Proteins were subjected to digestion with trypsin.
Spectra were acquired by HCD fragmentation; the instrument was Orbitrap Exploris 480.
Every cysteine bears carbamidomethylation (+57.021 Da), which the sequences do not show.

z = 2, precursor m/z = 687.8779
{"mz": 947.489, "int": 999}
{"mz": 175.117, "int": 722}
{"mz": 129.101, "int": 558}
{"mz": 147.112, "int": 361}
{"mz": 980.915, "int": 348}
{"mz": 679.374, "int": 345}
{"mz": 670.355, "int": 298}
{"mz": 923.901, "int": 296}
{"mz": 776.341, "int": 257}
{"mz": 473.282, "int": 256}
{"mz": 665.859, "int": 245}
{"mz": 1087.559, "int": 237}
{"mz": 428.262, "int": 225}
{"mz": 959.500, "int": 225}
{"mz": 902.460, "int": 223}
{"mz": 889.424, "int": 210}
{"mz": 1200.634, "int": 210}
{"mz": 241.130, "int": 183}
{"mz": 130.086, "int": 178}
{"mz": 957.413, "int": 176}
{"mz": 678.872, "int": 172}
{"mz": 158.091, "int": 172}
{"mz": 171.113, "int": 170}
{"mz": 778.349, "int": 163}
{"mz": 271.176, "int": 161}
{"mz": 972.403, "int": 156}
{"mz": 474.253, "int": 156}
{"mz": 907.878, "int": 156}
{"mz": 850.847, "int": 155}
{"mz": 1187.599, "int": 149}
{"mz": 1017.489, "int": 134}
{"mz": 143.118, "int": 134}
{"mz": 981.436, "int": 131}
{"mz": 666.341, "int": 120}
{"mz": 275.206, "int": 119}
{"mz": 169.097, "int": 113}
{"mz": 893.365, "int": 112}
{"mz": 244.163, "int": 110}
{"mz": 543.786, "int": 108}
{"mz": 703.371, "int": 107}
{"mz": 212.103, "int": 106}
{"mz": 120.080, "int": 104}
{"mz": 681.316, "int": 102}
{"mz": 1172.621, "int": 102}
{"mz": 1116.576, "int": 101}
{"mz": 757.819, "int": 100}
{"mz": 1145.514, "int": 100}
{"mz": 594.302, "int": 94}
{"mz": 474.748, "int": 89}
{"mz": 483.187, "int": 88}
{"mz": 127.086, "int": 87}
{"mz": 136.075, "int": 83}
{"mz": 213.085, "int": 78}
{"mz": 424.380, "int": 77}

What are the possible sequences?
GLTRPFTEGQLR [confident, 99%]

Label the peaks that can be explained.
| m/z | ion |
|---|---|
| 120.08 | imm(F) |
| 143.12 | a2 |
| 158.09 | y1-NH3 |
| 171.11 | b2 |
| 175.12 | y1 |
| 244.16 | a3 |
| 271.18 | y2-NH3 |
| 428.26 | b4 |
| 473.28 | y4 |
| 474.25 | y8++ |
| 543.79 | y9-NH3++ |
| 594.30 | y10-NH3++ |
| 678.87 | prec-H2O++ |
| 679.37 | prec-NH3++ |
| 703.37 | y6 |
| 902.46 | b8 |
| 947.49 | y8 |
| 959.50 | b9 |
| 1087.56 | b10 |
| 1187.60 | y10-NH3 |
| 1200.63 | b11 |